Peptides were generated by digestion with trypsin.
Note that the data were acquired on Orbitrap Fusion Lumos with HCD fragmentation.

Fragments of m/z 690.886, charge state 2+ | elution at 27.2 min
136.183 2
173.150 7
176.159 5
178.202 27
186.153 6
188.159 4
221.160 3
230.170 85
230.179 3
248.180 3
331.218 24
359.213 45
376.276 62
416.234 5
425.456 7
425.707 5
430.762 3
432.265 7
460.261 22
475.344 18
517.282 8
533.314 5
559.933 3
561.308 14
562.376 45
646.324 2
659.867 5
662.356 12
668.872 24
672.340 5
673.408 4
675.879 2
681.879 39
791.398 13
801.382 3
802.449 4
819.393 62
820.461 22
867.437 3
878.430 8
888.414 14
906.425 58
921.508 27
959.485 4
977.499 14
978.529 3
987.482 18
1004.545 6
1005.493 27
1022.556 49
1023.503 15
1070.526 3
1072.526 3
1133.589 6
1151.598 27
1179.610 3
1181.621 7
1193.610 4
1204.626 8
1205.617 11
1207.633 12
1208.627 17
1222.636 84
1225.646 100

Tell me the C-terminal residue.
Lysine, i.e. K.

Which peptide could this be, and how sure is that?
[TMT6plex]-ETTEESVK[TMT6plex]
Assignment confidence: confident

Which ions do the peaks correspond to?
230.17 [cleaved tag] | 331.22 [a1+] | 359.21 [b1+] | 376.28 [y1+] | 432.27 [a2+] | 460.26 [b2+] | 475.34 [y2+] | 533.31 [a3+] | 561.31 [b3+] | 562.38 [y3+] | 672.34 [b4-H2O+] | 673.41 [y4-H2O+] | 681.88 [parent-H2O++] | 791.40 [a5+] | 801.38 [b5-H2O+] | 802.45 [y5-H2O+] | 819.39 [b5+] | 820.46 [y5+] | 878.43 [a6+] | 888.41 [b6-H2O+] | 906.43 [b6+] | 921.51 [y6+] | 977.50 [a7+] | 987.48 [b7-H2O+] | 1004.55 [y7-H2O+] | 1005.49 [b7+] | 1022.56 [y7+]

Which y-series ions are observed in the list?
y1, y2, y3, y5, y6 and y7.